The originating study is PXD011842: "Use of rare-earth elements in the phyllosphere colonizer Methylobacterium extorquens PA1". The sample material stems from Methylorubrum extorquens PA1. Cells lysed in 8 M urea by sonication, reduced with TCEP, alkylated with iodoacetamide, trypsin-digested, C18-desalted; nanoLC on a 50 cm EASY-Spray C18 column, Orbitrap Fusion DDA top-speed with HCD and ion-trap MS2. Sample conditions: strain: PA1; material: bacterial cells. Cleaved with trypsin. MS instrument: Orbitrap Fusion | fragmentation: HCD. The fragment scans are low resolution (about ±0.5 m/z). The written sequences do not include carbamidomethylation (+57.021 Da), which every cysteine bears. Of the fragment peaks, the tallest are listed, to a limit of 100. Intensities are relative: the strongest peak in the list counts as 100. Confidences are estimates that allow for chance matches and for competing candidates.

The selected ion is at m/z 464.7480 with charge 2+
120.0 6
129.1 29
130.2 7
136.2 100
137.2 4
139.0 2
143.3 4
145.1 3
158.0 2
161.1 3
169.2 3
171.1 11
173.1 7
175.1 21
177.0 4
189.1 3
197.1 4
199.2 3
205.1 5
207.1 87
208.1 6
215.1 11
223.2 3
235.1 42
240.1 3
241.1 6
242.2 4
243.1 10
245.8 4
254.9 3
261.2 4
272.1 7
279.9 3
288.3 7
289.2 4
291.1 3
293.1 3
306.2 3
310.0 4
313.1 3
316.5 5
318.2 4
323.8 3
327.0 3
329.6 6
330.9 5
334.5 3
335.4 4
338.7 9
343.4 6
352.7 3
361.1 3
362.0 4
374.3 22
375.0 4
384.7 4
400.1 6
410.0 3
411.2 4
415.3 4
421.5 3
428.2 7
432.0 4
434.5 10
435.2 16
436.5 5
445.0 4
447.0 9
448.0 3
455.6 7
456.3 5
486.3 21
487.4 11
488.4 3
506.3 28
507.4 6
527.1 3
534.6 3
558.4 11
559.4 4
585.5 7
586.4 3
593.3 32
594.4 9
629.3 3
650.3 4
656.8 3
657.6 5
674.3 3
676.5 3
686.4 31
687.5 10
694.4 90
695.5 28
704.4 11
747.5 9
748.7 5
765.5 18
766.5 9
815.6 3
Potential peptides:
- YATSAFLR - confident
Chemical formula: C43H65N11O12
Calculated monoisotopic mass: 927.4814 Da
Intensity explained: 44%
Bond coverage: 6 of 7
Explained peaks:
- 120.0: imm(F)
- 175.1: y1
- 207.1: a2
- 235.1: b2
- 318.2: b3-H2O
- 338.7: y6-H2O++
- 374.3: y7-H2O++
- 435.2: y3
- 506.3: y4
- 507.4: y4 iso1
- 593.3: y5
- 594.4: y5 iso1
- 694.4: y6
- 695.5: y6 iso1
- 747.5: y7-H2O
- 748.7: y7-H2O iso1
- 765.5: y7
- 766.5: y7 iso1